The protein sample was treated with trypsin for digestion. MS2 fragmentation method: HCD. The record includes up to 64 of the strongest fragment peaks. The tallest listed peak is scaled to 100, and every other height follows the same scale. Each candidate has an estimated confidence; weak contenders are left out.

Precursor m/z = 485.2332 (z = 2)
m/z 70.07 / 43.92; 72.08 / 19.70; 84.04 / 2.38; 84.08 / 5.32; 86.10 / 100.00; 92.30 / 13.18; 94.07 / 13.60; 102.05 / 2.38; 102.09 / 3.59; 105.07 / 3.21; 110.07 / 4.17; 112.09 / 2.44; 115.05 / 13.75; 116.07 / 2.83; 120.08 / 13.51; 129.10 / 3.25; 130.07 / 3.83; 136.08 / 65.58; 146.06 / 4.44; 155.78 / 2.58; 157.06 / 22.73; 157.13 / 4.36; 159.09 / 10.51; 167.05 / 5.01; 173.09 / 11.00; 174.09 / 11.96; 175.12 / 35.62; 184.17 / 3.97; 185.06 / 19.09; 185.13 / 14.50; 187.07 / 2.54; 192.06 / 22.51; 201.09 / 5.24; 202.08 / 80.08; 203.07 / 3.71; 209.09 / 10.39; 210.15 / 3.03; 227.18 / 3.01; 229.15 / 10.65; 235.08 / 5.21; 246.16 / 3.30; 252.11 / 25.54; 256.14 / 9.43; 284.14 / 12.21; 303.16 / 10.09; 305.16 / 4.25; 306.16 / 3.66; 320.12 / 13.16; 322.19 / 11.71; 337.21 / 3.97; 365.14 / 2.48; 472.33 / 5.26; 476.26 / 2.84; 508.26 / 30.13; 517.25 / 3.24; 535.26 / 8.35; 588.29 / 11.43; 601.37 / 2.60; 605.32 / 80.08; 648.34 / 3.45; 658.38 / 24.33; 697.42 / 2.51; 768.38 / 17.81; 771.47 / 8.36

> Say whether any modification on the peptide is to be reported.
No, nothing to report.

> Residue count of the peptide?
7 residues in total.

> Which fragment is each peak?
70.07 → imm(P)
112.09 → imm(R-NH3)
120.08 → imm(F)
136.08 → imm(Y)
159.09 → imm(W)
174.09 → a2
175.12 → y1
185.06 → b2-NH3
202.08 → b2
256.14 → internal PW-CO
284.14 → internal PW
303.16 → y4++
305.16 → y2-NH3
322.19 → y2
365.14 → b3
508.26 → y3
588.29 → y4-NH3
605.32 → y4
768.38 → y5

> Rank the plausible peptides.
SNYPWFR
P(correct): 98%
Alternatives: none found

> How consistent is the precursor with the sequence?
Calculated m/z 485.2325 implies an error of +1.4 ppm.

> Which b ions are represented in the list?
b2 and b3.

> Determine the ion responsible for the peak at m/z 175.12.
The peak at m/z 175.12 is assigned to y1, which represents the last residue (R), charge 1+.